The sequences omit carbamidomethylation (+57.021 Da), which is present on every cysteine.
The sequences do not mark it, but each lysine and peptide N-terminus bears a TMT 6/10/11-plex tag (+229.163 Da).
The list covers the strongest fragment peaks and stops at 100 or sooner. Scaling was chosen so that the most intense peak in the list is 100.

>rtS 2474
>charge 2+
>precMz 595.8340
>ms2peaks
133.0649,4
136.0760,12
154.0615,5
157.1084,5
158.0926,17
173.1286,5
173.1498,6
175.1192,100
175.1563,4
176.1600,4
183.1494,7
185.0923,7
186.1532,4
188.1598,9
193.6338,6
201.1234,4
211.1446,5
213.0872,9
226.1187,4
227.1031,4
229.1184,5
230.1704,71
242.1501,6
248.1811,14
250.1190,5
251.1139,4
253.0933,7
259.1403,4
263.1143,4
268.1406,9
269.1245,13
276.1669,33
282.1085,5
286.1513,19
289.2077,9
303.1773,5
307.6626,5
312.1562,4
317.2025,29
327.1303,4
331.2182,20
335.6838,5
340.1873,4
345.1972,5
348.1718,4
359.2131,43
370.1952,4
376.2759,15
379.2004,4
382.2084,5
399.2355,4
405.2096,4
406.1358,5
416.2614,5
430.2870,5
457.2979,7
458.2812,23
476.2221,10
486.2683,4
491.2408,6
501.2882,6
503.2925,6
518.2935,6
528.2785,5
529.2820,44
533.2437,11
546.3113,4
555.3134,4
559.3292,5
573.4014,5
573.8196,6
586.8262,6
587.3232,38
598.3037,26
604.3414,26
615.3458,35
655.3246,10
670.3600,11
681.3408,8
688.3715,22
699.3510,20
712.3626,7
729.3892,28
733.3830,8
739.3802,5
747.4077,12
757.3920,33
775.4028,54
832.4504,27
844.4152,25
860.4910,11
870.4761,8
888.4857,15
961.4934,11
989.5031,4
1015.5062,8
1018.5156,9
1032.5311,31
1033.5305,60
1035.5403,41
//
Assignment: EVETSLQR 99%
Modified residues: only the fixed ones
Formula: C47[13C]4H88N13[15N]O18
Calculated mass: 1189.6506 Da
Bond coverage: 7 of 7
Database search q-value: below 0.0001
Protein match: Utrophin (Utrn, E9Q6R7)
Residues: 1078-1085
Observed mass: 1189.653 Da
Fragment matches: 157.11: y1-H2O | 158.09: y1-NH3 | 175.12: y1 | 230.17: cleaved tag | 286.15: y2-NH3 | 303.18: y2 | 331.22: a1 | 359.21: b1 | 399.24: y3-NH3 | 416.26: y3 | 430.29: a2 | 458.28: b2 | 486.27: y4-NH3 | 503.29: y4 | 559.33: a3 | 586.83: p-H2O++ | 587.32: b3 | 604.34: y5 | 670.36: b4-H2O | 688.37: b4 | 733.38: y6 | 747.41: a5 | 757.39: b5-H2O | 775.40: b5 | 832.45: y7 | 860.49: a6 | 870.48: b6-H2O | 888.49: b6

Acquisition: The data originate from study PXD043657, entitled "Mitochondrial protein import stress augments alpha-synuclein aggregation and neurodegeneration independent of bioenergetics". The sample was sourced from Mus musculus. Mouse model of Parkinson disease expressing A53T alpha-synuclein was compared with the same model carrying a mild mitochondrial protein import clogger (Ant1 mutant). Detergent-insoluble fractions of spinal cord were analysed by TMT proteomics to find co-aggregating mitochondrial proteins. The sample was digested using trypsin. The measurements were made on Orbitrap Fusion Lumos.